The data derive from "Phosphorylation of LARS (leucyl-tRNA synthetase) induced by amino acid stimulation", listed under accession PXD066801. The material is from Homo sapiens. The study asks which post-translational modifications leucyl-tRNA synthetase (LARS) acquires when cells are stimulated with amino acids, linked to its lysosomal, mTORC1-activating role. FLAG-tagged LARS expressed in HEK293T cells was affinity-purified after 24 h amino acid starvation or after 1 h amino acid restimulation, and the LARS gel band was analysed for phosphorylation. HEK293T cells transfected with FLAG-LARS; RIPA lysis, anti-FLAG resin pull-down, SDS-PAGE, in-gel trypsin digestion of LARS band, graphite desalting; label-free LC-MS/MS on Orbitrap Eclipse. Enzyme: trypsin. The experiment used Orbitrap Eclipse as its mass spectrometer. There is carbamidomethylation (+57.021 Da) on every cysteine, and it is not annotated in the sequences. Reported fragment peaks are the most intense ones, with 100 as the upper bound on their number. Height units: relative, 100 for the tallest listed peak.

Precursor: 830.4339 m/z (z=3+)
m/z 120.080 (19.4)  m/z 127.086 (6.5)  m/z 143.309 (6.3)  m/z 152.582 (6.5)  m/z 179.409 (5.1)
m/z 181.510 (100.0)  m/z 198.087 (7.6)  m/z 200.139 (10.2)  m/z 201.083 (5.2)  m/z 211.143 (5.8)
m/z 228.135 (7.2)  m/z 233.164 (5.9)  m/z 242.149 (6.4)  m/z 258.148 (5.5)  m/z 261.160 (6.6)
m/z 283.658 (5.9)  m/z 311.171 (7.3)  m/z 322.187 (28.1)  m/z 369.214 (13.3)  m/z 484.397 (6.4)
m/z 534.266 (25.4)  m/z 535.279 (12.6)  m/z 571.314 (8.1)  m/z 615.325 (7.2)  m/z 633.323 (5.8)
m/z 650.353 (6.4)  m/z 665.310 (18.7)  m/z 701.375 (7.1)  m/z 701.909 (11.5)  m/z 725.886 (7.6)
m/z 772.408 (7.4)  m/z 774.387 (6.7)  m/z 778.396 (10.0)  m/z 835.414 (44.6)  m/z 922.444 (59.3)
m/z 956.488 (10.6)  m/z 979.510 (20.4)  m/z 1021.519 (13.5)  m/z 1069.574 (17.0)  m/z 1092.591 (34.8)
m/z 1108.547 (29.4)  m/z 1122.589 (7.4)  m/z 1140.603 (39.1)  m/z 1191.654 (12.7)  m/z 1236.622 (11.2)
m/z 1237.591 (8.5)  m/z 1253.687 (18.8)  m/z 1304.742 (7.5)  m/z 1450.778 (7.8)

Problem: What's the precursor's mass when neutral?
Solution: Applying (m/z − 1.00728) × 3 yields 2488.280 Da.

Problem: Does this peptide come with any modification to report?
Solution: None to report.

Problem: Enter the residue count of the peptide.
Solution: Peptide length = 24 residues.

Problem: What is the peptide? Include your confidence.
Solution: GPITPQGTGFLAIQSVSGIMPDFR
Certainty: firm, 99%

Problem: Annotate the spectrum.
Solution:
120.080  imm. F
127.086  a_2
211.143  internal PI
233.164  internal FL-CO
242.149  internal IQ
258.148  internal SGI
261.160  internal FL
322.187  y_2
369.214  b_4
534.266  y_4
665.310  y_5
778.396  y_6
835.414  y_7
922.444  y_8
956.488  b_10
1021.519  y_9
1069.574  b_11
1108.547  y_10
1122.589  b_12-H2O
1140.603  b_12
1236.622  y_11
1253.687  b_13
1450.778  b_15-H2O

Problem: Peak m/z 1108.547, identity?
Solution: The ion y_10 gives the peak at m/z 1108.547; it corresponds to the last 10 residues (SVSGIMPDFR), charge 1+.